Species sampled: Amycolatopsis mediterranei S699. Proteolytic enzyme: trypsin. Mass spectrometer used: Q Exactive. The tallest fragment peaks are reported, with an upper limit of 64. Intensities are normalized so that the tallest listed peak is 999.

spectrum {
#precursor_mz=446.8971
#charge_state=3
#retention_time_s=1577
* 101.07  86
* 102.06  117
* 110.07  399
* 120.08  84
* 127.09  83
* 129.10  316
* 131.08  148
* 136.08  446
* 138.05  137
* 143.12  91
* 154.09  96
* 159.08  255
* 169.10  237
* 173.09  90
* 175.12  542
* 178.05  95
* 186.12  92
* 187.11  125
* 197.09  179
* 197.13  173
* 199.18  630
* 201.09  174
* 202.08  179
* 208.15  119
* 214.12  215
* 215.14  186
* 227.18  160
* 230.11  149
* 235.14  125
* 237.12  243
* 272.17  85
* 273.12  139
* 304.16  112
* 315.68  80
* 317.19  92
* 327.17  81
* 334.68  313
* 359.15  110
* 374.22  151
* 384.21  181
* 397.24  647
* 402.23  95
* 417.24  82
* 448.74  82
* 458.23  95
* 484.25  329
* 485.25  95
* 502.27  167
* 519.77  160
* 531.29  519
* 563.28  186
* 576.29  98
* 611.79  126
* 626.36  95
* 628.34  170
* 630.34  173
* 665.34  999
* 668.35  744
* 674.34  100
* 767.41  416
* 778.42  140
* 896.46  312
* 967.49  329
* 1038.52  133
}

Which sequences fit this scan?
VNSAAEVHNIER
Confidence: 0.99
Competing matches: nothing close

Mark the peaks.
102.06: immonium E; 110.07: immonium H; 131.08: int. SA-CO; 159.08: int. SA; 173.09: int. AE-CO; 175.12: y1; 186.12: a2; 197.09: b2-NH3; 201.09: int. AE; 202.08: int. NS; 214.12: b2; 230.11: int. SAA; 273.12: int. NSA; 304.16: y2; 334.68: y5^2; 359.15: int. SAAE; 384.21: y6^2; 417.24: y3; 448.74: y7^2; 484.25: y8^2; 519.77: y9^2; 531.29: y4; 563.28: y10^2; 611.79: y11-NH3^2; 668.35: y5; 767.41: y6; 896.46: y7; 967.49: y8
Looks chimeric with: IIYQAQR, charge 2, m/z 446.26; its peaks: 227.18: b2; 374.22: y3; 502.27: y4; 665.34: y5; 778.42: y6